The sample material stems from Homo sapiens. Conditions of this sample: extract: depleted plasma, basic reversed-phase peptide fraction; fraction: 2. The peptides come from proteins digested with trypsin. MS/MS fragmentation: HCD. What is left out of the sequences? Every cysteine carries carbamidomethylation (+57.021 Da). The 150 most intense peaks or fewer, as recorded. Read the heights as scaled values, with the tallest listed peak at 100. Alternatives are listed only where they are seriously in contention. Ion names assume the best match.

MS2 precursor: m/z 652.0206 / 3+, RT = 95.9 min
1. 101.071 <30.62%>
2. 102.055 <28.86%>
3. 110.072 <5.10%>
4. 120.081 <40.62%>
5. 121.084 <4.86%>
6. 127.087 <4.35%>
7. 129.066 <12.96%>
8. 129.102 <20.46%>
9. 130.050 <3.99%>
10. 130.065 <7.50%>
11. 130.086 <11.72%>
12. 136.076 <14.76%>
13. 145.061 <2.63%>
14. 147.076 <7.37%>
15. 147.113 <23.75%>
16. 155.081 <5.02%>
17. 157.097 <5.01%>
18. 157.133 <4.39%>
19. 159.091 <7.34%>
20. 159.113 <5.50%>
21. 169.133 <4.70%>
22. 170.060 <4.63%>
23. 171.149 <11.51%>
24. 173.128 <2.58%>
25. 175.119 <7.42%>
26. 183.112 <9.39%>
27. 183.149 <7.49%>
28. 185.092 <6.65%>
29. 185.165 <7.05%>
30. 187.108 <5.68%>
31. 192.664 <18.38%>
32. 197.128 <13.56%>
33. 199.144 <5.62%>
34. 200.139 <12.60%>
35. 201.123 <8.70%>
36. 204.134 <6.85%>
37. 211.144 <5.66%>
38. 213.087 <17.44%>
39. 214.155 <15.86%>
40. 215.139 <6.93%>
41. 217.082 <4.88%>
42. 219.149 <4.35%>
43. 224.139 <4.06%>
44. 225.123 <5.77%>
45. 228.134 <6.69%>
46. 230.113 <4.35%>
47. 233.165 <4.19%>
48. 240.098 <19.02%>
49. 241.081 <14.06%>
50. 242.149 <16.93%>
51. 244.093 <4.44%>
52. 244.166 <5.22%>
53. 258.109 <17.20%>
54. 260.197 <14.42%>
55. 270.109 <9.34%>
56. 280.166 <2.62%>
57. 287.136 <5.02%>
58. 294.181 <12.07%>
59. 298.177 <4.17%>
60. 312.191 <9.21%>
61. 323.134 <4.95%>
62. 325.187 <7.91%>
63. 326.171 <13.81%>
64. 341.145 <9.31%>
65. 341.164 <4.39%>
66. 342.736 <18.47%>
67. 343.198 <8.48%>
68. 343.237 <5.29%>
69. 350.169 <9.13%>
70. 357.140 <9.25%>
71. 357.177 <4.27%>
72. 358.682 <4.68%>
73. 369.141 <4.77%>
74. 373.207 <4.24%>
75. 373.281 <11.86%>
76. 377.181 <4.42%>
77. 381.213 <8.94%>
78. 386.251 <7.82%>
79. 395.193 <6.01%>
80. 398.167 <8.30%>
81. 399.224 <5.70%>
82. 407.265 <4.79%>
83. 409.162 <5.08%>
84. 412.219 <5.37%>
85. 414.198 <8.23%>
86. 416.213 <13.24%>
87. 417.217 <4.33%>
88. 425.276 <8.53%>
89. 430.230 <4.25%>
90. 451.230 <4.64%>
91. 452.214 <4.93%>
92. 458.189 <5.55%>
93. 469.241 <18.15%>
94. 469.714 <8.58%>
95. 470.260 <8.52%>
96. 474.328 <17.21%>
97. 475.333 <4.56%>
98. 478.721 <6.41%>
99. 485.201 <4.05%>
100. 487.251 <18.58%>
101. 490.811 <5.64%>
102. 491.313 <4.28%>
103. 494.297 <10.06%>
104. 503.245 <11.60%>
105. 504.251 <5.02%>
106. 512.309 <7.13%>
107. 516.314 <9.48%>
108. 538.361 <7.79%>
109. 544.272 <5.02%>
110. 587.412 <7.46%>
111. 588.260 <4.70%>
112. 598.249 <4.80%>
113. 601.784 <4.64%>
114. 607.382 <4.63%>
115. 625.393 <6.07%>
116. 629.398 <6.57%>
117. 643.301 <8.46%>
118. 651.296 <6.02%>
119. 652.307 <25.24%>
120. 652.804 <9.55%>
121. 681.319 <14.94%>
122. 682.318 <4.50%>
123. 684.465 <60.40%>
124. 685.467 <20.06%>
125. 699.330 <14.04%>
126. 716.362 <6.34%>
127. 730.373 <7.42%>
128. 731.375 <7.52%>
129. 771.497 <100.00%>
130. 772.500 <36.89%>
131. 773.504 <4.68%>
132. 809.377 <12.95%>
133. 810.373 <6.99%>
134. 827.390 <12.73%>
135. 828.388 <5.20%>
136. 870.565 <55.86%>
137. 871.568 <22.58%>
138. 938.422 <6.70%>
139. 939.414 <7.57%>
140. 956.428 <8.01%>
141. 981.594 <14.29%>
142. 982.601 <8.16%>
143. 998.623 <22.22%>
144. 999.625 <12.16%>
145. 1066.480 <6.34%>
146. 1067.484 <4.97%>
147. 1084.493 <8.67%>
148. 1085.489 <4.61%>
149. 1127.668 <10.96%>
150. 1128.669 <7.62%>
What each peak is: 101.071 a1, 102.055 immonium E, 127.087 internal GP-CO, 129.102 y1-H2O, 130.086 y1-NH3, 145.061 internal SG, 147.113 y1, 155.081 internal GP, 157.097 internal SP-CO, 159.113 internal VS-CO, 183.149 internal PL-CO, 185.092 internal SP, 187.108 internal VS, 197.128 internal LT-H2O, 200.139 internal QV-CO, 211.144 internal PL, 213.087 internal PN(+0.98), 214.155 a2, 215.139 internal LT, 224.139 b2-H2O, 225.123 b2-NH3, 228.134 internal QV, 230.113 internal QE-CO, 240.098 internal QE-H2O, 242.149 b2, 244.093 internal N(+0.98)Q, 258.109 internal QE, 260.197 y2, 270.109 internal GPN(+0.98), 280.166 internal SPL-H2O, 294.181 internal PLT-H2O, 298.177 internal SPL, 312.191 internal PLT, 325.187 b3-H2O, 326.171 b3-NH3, 341.145 internal PN(+0.98)Q, 342.736 y6++, 343.198 b3, 343.237 y6++ 13C, 357.140 internal SGPN(+0.98), 357.177 internal EQV, 373.281 y3, 386.251 y7++, 398.167 internal GPN(+0.98)Q, 399.224 internal SPLT, 412.219 b4-H2O, 425.276 internal PLTL, 430.230 b4, 469.241 b5-H2O, 474.328 y4, 475.333 y4 13C, 487.251 b5, 490.811 y9-H2O++, 491.313 y9-H2O++ 13C, 538.361 internal PLTLL, 587.412 y5, 598.249 internal PN(+0.98)QEQ, 681.319 b7-H2O, 682.318 b7-H2O 13C, 684.465 y6, 685.467 y6 13C, 699.330 b7, 771.497 y7, 772.500 y7 13C, 773.504 y7 13C2, 809.377 b8-H2O, 810.373 b8-H2O 13C, 827.390 b8, 828.388 b8 13C, 870.565 y8, 871.568 y8 13C, 938.422 b9-H2O, 939.414 b9-NH3, 956.428 b9, 981.594 y9-NH3, 982.601 y9-NH3 13C, 998.623 y9, 999.625 y9 13C, 1066.480 b10-H2O, 1067.484 b10-H2O 13C, 1084.493 b10, 1085.489 b10 13C, 1127.668 y10, 1128.669 y10 13C
First choice: QLTSGPN(+0.98)QEQVSPLTLLK (0.95); or QLTSGPNQ(+0.98)EQVSPLTLLK (0.05)
The peaks do not settle the modification site.
Mods: deamidation on N7; Elemental formula: C85H144N22O30; Calculated monoisotopic mass: 1953.0419 Da; Error: -1.0 ppm; Intensity explained: 68%; Protein: Alpha-2-antiplasmin (SERPINF2, P08697); Location: 34-51; Neutral mass: 1953.040 Da; Residues whose order the peaks leave open: Q1-L2, P6-N7